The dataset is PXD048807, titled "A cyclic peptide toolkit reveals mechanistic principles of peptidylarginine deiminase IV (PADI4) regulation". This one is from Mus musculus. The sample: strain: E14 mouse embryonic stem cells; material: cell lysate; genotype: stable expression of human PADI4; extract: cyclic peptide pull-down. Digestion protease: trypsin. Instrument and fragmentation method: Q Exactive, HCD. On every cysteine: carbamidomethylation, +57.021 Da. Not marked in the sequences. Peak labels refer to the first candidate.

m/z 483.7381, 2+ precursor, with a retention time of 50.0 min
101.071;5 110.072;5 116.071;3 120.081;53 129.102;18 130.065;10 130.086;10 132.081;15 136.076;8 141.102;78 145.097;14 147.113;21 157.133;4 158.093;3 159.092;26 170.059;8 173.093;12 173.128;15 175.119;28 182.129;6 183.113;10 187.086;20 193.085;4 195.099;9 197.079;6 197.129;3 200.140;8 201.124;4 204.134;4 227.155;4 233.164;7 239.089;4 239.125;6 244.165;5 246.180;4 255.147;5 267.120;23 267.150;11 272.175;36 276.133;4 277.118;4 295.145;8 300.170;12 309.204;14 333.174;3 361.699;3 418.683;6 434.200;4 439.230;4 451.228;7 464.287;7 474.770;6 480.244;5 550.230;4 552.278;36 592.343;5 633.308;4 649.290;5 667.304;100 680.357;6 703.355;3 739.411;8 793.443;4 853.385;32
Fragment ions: 175.119 y1 +R | 451.228 y3 +FE | 552.278 y4 +T | 667.304 y5 +D | 853.385 y6 +W | 300.170 b2 +LW | 158.093 y1-NH3 | 434.200 y3-NH3 | 649.290 y5-H2O | 418.683 y6-NH3++ | 272.175 a2 | 277.118 internal-FE | 550.230 internal-WDTF | 120.081 immonium F | 159.092 immonium W
Peptide: LWDTFER, 0.98
Modifications: none
Molecular formula: C45H63N11O13
Precursor mass error: +1.0 ppm
Cleavages seen: 5 of 6
Source protein: Zinc finger CCCH-type antiviral protein 1 (Zc3hav1, Q3UPF5)
Residues the ladder does not order: F5-E6